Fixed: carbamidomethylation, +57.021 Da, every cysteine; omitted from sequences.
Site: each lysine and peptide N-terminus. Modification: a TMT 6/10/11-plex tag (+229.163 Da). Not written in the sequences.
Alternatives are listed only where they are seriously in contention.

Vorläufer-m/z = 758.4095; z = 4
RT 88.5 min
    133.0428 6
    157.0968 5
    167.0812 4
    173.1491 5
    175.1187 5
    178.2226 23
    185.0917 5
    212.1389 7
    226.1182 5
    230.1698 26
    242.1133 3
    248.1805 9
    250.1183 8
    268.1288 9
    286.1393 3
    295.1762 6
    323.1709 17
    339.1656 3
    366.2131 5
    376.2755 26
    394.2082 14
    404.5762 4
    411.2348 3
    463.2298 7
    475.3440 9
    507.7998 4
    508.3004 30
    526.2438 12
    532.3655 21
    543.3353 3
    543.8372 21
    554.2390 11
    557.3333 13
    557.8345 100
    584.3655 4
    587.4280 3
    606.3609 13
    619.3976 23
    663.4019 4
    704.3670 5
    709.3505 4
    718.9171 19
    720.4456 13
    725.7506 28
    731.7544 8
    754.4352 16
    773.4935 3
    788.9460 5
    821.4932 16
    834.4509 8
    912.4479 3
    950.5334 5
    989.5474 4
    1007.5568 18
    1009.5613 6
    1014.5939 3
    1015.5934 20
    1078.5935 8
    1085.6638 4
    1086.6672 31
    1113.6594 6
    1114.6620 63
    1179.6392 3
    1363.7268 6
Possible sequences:
1) KGEQGGVPPQACPSTAGETTSGVK, very strong
Modified residues: only the fixed ones
Elemental formula: C120[13C]12H219N32[15N]3O43S
Monoisotopic mass: 3029.6060 Da
Precursor error: +0.9 ppm
Intensity explained: 72%
Protein: Translation initiation factor eIF2B subunit delta (Eif2b4, Q61749)
Residues: 119-142
Measured neutral mass: 3029.609 Da
Assignments: 557.8345 (b7 2+); 1114.6620 (b7); 1086.6672 (a7); 508.3004 (b6 2+); 230.1698 (whole tag); 376.2755 (y1); 619.3976 (y4); 532.3655 (y3); 1015.5934 (b6); 718.9171 (b10 2+); 1007.5568 (y8); 323.1709 (int(PPQ)); 754.4352 (b11 2+); 821.4932 (y6); 394.2082 (int(PPQA)); 720.4456 (y5); 606.3609 (b8 2+); 554.2390 (int(PPQAC)); 268.1288 (int(PST-H2O)); 475.3440 (y2); 834.4509 (b12 2+); 1078.5935 (y9); 133.0428 (C(cam) immonium); 1363.7268 (y12); 185.0917 (int(PS)); 226.1182 (int(PQ)); 950.5334 (y7); 157.0968 (int(GV)); 989.5474 (y8-H2O); 167.0812 (int(PS-H2O)); 587.4280 (b1); 1179.6392 (y10); 286.1393 (int(PST)); 773.4935 (b3)

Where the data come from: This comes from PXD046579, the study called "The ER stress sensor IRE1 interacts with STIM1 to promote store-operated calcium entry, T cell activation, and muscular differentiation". The analysed material came from Mus musculus. The sample: strain: mouse embryonic fibroblasts; material: cells; medium: 25 mM glucose medium; extract: Fe-NTA phosphopeptide enrichment; mixed genotypes: IRE1 knockout and IRE1 knockout with IRE1-HA re-expression. Cleaved with trypsin. Note that the data were acquired on Orbitrap Fusion Lumos with HCD fragmentation.